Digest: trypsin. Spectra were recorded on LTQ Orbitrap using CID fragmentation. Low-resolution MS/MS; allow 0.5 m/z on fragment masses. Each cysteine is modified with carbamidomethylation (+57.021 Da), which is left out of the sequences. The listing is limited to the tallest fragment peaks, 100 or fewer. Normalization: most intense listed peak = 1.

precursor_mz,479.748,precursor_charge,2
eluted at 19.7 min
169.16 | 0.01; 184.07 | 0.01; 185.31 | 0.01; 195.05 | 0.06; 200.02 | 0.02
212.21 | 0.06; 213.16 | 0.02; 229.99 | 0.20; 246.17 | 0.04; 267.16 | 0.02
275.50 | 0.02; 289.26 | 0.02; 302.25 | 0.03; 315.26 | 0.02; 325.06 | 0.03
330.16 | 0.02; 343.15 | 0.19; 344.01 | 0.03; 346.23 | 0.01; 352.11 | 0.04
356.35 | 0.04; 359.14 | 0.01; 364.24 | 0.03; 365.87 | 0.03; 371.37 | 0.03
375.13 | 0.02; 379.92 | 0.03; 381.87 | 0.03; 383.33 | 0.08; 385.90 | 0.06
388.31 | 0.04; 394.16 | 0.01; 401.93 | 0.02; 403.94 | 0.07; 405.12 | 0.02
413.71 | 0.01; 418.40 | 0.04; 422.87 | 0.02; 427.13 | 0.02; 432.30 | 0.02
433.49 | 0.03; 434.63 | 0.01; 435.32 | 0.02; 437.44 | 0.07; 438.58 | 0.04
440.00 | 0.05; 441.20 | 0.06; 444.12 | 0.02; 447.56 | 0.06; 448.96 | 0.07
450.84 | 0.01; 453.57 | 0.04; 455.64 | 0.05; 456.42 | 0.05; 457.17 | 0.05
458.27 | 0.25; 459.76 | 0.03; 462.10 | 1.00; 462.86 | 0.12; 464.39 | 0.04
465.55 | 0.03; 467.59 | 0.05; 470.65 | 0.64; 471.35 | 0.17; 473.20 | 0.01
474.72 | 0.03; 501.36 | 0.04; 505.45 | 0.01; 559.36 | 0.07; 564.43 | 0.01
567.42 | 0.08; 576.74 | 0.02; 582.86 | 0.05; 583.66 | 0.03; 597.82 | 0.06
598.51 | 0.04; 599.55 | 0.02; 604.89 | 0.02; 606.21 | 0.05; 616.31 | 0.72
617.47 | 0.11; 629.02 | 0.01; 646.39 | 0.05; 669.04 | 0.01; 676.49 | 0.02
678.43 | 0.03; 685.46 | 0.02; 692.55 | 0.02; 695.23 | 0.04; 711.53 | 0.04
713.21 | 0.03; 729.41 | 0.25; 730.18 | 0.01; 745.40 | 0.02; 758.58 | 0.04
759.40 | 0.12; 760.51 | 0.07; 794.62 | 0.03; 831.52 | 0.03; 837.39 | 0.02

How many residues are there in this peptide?
It has 9 residues.

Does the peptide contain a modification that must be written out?
The answer is no.

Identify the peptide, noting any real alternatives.
DNLGTPDVK (almost certain, 99%)

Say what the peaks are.
229.99: b2
246.17: y2
325.06: b3-H2O
343.15: b3
441.20: y4-NH3
458.27: y4
470.65: p-H2O++
559.36: y5
616.31: y6
617.47: y6 13C
713.21: b7
729.41: y7